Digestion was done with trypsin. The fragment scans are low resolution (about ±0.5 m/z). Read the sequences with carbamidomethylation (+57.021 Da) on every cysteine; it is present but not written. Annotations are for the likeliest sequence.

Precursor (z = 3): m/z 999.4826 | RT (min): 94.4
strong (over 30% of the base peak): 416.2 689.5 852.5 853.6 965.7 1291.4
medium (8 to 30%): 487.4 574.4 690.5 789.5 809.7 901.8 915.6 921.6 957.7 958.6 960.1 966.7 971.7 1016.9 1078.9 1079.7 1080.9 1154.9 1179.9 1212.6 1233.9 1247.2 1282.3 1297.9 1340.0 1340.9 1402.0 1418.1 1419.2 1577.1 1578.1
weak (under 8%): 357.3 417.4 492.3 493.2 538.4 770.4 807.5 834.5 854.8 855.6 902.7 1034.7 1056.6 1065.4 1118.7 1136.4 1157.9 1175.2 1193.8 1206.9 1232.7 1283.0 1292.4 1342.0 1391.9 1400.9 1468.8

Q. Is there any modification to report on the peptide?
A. No, nothing to report.

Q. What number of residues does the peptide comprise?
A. The peptide has 29 residues.

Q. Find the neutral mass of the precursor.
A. Take the m/z, subtract 1.00728, multiply what remains by 3, and you get 2995.426 Da.

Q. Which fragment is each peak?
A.
416.2 y(4)
417.4 y(4) iso1
487.4 y(5)
574.4 y(6)
689.5 y(7)
690.5 y(7) iso1
852.5 y(8)
853.6 y(8) iso1
960.1 b(19)^2
965.7 y(9)
966.7 y(9) iso1
971.7 b(10)-H2O
1016.9 b(20)^2
1078.9 y(10)
1079.7 y(10) iso1
1154.9 b(22)^2
1179.9 y(11)
1232.7 b(12)
1282.3 b(25)-H2O^2
1291.4 b(25)^2
1340.0 b(26)^2 or y(12)
1391.9 y(27)^2
1400.9 b(14)

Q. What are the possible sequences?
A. {"TLGADDTMLAKDPASGICTLLYDSAPSGR": "99%"}

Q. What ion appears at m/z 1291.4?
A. The identity of the m/z 1291.4 peak is b(25)^2: the first 25 residues (TLGADDTMLAKDPASGICTLLYDSA), charge 2+.

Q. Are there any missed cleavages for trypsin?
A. Count: 1. Location: after K11.